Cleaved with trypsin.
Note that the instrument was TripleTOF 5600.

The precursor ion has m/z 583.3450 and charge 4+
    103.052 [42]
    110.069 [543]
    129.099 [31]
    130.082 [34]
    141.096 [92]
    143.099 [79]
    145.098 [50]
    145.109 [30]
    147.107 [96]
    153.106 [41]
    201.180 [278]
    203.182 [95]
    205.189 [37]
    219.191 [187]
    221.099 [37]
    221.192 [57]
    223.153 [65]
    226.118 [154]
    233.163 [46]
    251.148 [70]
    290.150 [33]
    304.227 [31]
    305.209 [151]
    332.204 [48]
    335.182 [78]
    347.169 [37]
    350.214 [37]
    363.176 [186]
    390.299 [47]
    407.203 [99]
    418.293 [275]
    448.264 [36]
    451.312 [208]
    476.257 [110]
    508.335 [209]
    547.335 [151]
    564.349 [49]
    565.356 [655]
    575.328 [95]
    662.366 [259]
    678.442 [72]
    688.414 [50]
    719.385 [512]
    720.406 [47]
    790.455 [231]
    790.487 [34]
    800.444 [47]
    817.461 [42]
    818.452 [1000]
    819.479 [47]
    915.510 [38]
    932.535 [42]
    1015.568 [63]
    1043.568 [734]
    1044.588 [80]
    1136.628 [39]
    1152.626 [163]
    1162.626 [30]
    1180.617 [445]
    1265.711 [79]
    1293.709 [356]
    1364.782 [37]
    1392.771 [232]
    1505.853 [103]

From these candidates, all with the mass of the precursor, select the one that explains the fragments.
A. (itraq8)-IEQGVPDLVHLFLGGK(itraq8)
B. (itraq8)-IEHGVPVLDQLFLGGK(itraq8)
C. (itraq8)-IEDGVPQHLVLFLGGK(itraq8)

C
Matched ions (b and y): 9 for A, 8 for B and 15 for C.

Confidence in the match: very strong, 99%
Marked peaks: {"451.312": "y1", "508.335": "y2", "565.356": "y3", "678.442": "y4", "418.293": "b1", "547.335": "b2", "662.366": "b3", "719.385": "b4", "818.452": "b5", "915.510": "b6", "1043.568": "b7", "1180.617": "b8", "1293.709": "b9", "1392.771": "b10", "1505.853": "b11", "800.444": "b5-18", "1162.626": "b8-18", "390.299": "a1", "790.455": "a5", "1015.568": "a7", "1152.626": "a8", "1265.711": "a9", "1364.782": "a10", "223.153": "int(HL-28)", "226.118": "int(PQ)", "251.148": "int(HL)", "350.214": "int(HLV)", "363.176": "int(PQH)", "476.257": "int(PQHL)", "575.328": "int(PQHLV)", "688.414": "int(PQHLVL)", "110.069": "immonium H", "305.209": "intact tag"}